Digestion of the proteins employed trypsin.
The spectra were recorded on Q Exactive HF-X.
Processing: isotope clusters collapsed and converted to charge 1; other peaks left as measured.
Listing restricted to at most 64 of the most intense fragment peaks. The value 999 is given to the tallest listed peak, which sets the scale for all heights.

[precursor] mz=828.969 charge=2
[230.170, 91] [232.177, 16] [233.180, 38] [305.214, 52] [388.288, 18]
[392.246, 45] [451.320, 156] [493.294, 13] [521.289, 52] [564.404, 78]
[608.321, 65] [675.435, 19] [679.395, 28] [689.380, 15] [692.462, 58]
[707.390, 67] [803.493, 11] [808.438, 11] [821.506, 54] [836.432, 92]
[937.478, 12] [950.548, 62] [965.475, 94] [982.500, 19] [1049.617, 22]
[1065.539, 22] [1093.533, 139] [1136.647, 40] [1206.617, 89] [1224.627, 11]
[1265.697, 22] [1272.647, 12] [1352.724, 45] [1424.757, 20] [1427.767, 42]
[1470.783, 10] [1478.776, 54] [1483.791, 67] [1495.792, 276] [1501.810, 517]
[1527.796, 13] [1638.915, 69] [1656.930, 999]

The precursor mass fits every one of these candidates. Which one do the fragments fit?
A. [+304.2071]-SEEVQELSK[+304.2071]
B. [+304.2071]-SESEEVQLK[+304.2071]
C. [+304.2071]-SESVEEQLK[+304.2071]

Option C, [+304.2071]-SESVEEQLK[+304.2071]. Matching b and y ions: 6 for A, 12 for B and 16 for C.

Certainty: secure, 99%
Identified fragments: 1656.930 is p, 451.320 is y1, 1093.533 is b7, 965.475 is b6, 836.432 is b5, 1206.617 is b8, 564.404 is y2, 707.390 is b4, 608.321 is b3, 950.548 is y5, 692.462 is y3, 821.506 is y4, 305.214 is cleaved tag, 521.289 is b2, 392.246 is b1, 1136.647 is y7, 679.395 is a4, 1049.617 is y6, 1065.539 is a7, 1265.697 is y8, 675.435 is y3-NH3, 689.380 is b4-H2O, 493.294 is a2, 937.478 is a6, 808.438 is a5, 803.493 is y4-H2O